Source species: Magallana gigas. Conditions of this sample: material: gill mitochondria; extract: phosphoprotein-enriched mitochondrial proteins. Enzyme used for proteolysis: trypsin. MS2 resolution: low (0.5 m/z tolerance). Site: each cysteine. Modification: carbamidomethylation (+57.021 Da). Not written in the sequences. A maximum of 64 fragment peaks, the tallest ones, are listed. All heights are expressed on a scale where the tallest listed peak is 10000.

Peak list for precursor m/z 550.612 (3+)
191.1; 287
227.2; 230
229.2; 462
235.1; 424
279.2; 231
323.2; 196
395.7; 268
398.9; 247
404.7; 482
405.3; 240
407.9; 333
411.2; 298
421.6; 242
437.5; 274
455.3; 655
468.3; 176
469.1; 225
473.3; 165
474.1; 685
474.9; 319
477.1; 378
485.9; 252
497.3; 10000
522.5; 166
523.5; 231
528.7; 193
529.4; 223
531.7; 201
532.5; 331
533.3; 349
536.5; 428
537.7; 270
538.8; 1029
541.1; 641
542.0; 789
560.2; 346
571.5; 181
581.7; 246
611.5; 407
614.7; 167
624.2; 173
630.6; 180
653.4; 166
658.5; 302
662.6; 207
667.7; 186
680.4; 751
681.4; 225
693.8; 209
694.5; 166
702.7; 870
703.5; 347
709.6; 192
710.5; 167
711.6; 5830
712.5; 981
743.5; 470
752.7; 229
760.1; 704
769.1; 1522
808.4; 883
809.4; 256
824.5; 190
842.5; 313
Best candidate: IDSIKDAVQECMLK, probability 99%
Mods: only the fixed ones
Formula: C69H120N18O24S2
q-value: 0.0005
Order taken from the database: S3-I4, K5-V8, E10-K14
Matched peaks: y5 (680.4), y6 (808.4), y10++ (611.5), y12++ (711.6), y13++ (769.1), b2 (229.2), b8 (842.5), b9++ (485.9), y12-H2O++ (702.7), b4-H2O (411.2), y5 M+1 (681.4), y6 M+1 (809.4)